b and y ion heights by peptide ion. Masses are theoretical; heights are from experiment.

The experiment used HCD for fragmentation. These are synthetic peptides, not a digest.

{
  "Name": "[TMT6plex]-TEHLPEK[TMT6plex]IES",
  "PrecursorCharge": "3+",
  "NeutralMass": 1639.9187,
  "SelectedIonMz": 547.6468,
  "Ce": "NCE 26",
  "mz_values": [299.163, 355.705, 404.232, 460.260, 466.269, 468.753, 522.811, 591.340, 597.319, 647.382, 703.924, 705.434, 710.403, 834.477, 931.530, 1044.614],
  "intensity_values": [51, 34, 2, 14, 88, 5, 15, 1, 91, 4, 4, 10, 67, 7, 100, 3],
  "label": ["b3(2+)", "b4(2+)", "b5(2+)", "b2", "y6(2+)", "b6(2+)", "y7(2+)", "y8(2+)", "b3", "b7(2+)", "b8(2+)", "y4", "b4", "y5", "y6", "y7"]
}

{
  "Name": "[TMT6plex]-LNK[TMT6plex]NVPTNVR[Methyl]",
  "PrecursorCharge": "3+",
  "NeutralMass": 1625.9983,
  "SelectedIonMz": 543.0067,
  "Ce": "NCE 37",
  "mz_values": [189.135, 288.203, 300.677, 343.254, 407.781, 457.297, 464.803, 503.294, 514.337, 562.863, 585.861, 600.346, 613.387, 642.883, 670.409, 699.415, 719.943, 813.458, 928.598, 1027.666],
  "intensity_values": [94, 19, 4, 20, 12, 10, 84, 5, 100, 3, 10, 85, 22, 37, 65, 41, 16, 13, 3, 4],
  "label": ["y1", "y2", "y5(2+)", "b1", "b3(2+)", "b2", "b4(2+)", "y4", "b5(2+)", "b6(2+)", "y8(2+)", "y5", "b7(2+)", "y9(2+)", "b8(2+)", "y6", "b9(2+)", "y7", "b4", "b5"]
}

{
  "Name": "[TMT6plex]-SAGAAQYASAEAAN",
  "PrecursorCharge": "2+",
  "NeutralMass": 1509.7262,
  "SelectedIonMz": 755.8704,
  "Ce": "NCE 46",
  "mz_values": [133.061, 204.098, 317.202, 388.239, 445.261, 516.298, 587.335, 715.394, 878.457, 949.494, 1036.526],
  "intensity_values": [16, 4, 8, 7, 17, 70, 54, 100, 9, 3, 2],
  "label": ["y1", "y2", "b1", "b2", "b3", "b4", "b5", "b6", "b7", "b8", "b9"]
}

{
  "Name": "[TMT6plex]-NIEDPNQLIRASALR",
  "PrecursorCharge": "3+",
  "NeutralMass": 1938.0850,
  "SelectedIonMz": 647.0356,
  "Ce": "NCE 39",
  "mz_values": [175.119, 288.203, 344.213, 446.272, 457.297, 514.322, 517.309, 586.340, 619.870, 677.383, 701.367, 790.933, 798.447, 826.452, 882.994, 912.462],
  "intensity_values": [22, 1, 11, 2, 6, 1, 6, 7, 100, 2, 45, 2, 2, 3, 2, 2],
  "label": ["y1", "y2", "b1", "y4", "b2", "y9(2+)", "y5", "b3", "y11(2+)", "y12(2+)", "b4", "b12(2+)", "y14(2+)", "b13(2+)", "b14(2+)", "b6"]
}

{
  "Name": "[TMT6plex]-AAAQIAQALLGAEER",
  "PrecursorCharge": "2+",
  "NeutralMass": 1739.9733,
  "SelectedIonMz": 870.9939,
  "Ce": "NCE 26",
  "mz_values": [175.119, 301.207, 304.162, 372.244, 433.204, 443.282, 504.241, 561.263, 571.340, 674.347, 684.424, 755.461, 787.431, 858.468, 883.520, 954.557, 986.527, 1057.564, 1067.641, 1170.648, 1180.725, 1237.747, 1298.706, 1308.784, 1369.743, 1437.826, 1440.781, 1566.869],
  "intensity_values": [74, 81, 100, 69, 17, 70, 11, 65, 80, 36, 100, 48, 29, 33, 36, 35, 38, 84, 38, 38, 43, 9, 34, 13, 33, 33, 41, 21],
  "label": ["y1", "b1", "y2", "b2", "y3", "b3", "y4", "y5", "b4", "y6", "b5", "b6", "y7", "y8", "b7", "b8", "y9", "y10", "b9", "y11", "b10", "b11", "y12", "b12", "y13", "b13", "y14", "b14"]
}

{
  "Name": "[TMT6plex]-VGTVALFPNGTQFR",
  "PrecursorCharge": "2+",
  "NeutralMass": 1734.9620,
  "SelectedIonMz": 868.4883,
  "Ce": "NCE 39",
  "mz_values": [175.119, 322.187, 329.239, 386.260, 450.246, 487.308, 551.294, 586.376, 608.315, 657.413, 722.358, 770.497, 819.411, 917.566, 966.479, 1079.563, 1128.661, 1150.600, 1249.669, 1286.731, 1350.716, 1407.738, 1561.858],
  "intensity_values": [57, 14, 81, 44, 9, 78, 5, 60, 13, 100, 4, 79, 51, 47, 27, 19, 2, 32, 17, 2, 7, 35, 4],
  "label": ["y1", "y2", "b1", "b2", "y3", "b3", "y4", "b4", "y5", "b5", "y6", "b6", "y7", "b7", "y8", "y9", "b9", "y10", "y11", "b11", "y12", "y13", "b13"]
}

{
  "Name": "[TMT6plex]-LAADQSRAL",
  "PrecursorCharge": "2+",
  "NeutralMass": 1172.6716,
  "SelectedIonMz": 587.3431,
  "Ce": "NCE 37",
  "mz_values": [132.102, 203.139, 343.254, 359.240, 414.291, 446.272, 485.328, 486.277, 521.796, 574.331, 600.355, 689.358, 728.414, 760.395, 815.446, 831.432],
  "intensity_values": [9, 16, 48, 5, 28, 5, 25, 48, 10, 91, 100, 5, 16, 10, 8, 26],
  "label": ["y1", "y2", "b1", "y3", "b2", "y4", "b3", "b7(2+)", "b8(2+)", "y5", "b4", "y6", "b5", "y7", "b6", "y8"]
}

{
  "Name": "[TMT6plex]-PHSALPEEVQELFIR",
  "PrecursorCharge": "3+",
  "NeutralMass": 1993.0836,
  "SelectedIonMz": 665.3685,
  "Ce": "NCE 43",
  "mz_values": [175.119, 232.645, 276.161, 288.203, 311.679, 327.223, 368.221, 416.748, 435.271, 464.282, 481.269, 545.790, 548.355, 551.314, 622.351, 677.398, 735.435, 805.457, 904.525, 961.530, 1033.568, 1090.573, 1162.610, 1259.663],
  "intensity_values": [50, 64, 100, 13, 61, 3, 18, 2, 19, 38, 4, 4, 32, 58, 97, 20, 53, 29, 17, 3, 13, 3, 10, 13],
  "label": ["y1", "b2(2+)", "b3(2+)", "y2", "b4(2+)", "b1", "b5(2+)", "b6(2+)", "y3", "b2", "b7(2+)", "b8(2+)", "y4", "b3", "b4", "y5", "b5", "y6", "y7", "b7", "y8", "b8", "y9", "y10"]
}

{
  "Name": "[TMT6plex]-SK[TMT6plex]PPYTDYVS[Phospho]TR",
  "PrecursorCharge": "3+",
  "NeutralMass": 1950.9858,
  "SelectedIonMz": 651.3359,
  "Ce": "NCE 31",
  "mz_values": [175.119, 276.167, 317.202, 337.734, 386.260, 516.318, 566.842, 624.355, 674.460, 705.887, 755.421],
  "intensity_values": [40, 14, 12, 35, 9, 17, 8, 100, 8, 14, 5],
  "label": ["y1", "y2", "b1", "b2(2+)", "b3(2+)", "b5(2+)", "b6(2+)", "b7(2+)", "b2", "b8(2+)", "b9(2+)"]
}